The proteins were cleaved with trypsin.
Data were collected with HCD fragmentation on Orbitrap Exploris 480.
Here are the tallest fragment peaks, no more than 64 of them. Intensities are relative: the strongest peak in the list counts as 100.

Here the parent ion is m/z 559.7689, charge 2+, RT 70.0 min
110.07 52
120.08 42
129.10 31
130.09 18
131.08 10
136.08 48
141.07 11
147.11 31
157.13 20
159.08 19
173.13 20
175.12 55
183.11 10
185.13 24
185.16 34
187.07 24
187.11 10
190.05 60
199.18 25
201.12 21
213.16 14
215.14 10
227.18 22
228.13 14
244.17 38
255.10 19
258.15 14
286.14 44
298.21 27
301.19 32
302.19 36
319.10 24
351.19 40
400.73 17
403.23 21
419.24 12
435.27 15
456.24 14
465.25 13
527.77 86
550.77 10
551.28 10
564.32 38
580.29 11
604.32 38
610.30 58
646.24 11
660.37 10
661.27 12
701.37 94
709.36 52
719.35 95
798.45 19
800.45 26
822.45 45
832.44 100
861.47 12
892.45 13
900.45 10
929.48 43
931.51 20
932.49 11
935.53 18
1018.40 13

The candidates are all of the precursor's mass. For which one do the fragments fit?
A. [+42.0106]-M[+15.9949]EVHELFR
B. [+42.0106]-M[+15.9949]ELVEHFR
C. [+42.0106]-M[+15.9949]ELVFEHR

Best fit: A
Series b and y, matched ions: 10 for A, 7 for B and 7 for C.

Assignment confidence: 99%
Peak annotations: 110.07 [imm H], 120.08 [imm F], 175.12 [y1], 190.05 [b1], 255.10 [b2-CH4SO], 319.10 [b2], 351.19 [y5++], 400.73 [y6++], 435.27 [y3], 456.24 [y7-H2O++], 465.25 [y7++], 527.77 [precursor-CH4SO++], 550.77 [precursor-H2O++], 551.28 [precursor-H2O++ M+1], 564.32 [y4], 701.37 [y5], 929.48 [y7]
Likely co-fragmented peptide: ALILVGGYGTR/2 at m/z 560.33, with 185.13 [b2], 298.21 [b3], 610.30 [y6], 709.36 [y7], 822.45 [y8], 935.53 [y9]